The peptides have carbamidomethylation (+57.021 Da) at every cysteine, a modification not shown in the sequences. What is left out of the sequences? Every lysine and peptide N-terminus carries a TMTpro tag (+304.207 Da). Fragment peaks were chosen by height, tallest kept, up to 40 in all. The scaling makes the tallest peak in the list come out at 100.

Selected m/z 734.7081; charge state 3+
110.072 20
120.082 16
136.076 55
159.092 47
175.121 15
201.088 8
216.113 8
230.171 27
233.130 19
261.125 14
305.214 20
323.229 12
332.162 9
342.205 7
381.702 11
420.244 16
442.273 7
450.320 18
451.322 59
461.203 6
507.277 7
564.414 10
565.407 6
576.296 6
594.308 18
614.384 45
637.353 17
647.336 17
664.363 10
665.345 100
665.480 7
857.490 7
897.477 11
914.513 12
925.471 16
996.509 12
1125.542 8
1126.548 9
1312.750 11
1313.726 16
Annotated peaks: 136.08: imm Y | 159.09: imm W | 201.09: internal AE | 233.13: internal PY-CO | 261.13: internal PY | 305.21: intact tag | 332.16: internal APY | 420.24: b(1)+ | 451.32: y(1)+ | 461.20: internal PYAE | 507.28: b(2)+ | 576.30: b(3)-H2O+ | 594.31: b(3)+ | 614.38: y(2)+ | 637.35: a(4)+ | 647.34: b(4)-H2O+ | 665.35: b(4)+ | 857.49: y(4)+ | 897.48: y(5)-NH3+ | 914.51: y(5)+ | 925.47: b(6)+ | 996.51: b(7)+ | 1125.54: b(8)+ | 1126.55: b(8)+ isotope
Likeliest peptide: DSSAPYAEYGGWYK (0.99)
Theoretical neutral mass: 2201.0926 Da; Matched intensity: 73%; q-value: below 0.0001; Order taken from the database: P5-Y6, G11-W12

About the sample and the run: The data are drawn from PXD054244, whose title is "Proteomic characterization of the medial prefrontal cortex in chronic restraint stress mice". The sample originates from Mus musculus. Recorded for this sample: material: medial prefrontal cortex. Peptides were produced with trypsin as the protease. Instrument | Orbitrap Fusion Lumos.